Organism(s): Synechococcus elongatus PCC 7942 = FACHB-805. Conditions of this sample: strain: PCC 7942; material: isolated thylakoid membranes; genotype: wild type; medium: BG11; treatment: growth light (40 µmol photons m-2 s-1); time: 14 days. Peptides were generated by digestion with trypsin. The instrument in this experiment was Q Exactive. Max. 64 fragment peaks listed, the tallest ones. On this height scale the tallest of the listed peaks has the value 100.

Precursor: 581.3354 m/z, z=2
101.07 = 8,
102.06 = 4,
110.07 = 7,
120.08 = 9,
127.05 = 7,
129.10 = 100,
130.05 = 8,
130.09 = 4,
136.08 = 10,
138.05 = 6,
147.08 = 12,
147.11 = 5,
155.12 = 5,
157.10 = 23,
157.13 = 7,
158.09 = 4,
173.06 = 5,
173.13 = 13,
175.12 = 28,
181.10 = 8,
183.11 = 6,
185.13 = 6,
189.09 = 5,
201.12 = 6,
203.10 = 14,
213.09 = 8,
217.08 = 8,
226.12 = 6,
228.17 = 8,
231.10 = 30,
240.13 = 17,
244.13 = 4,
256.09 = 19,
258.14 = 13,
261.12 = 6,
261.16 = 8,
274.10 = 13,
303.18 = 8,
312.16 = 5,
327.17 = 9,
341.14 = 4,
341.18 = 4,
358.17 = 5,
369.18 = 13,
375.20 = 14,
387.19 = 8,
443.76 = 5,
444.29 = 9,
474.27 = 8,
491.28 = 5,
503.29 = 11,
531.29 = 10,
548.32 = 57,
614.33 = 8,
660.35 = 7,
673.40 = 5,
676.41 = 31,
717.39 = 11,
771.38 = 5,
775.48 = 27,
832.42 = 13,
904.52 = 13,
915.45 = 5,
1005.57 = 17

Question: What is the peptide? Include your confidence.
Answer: GVTEVKPYLR
How sure: confident

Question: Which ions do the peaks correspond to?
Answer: 102.06 [imm(E)]; 129.10 [a2]; 136.08 [imm(Y)]; 157.10 [b2]; 158.09 [y1-NH3]; 173.13 [internal VT-CO]; 175.12 [y1]; 183.11 [internal VT-H2O]; 201.12 [internal VT]; 203.10 [internal TE-CO]; 213.09 [internal TE-H2O]; 228.17 [internal VK]; 231.10 [internal TE]; 240.13 [b3-H2O]; 258.14 [b3]; 261.12 [internal PY]; 369.18 [b4-H2O]; 387.19 [b4]; 443.76 [y7-H2O++]; 503.29 [y8++]; 531.29 [y4-NH3]; 548.32 [y4]; 676.41 [y5]; 775.48 [y6]; 904.52 [y7]; 1005.57 [y8]

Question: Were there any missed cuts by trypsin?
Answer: No missed sites.

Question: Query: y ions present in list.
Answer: y1, y4, y5, y6, y7 and y8.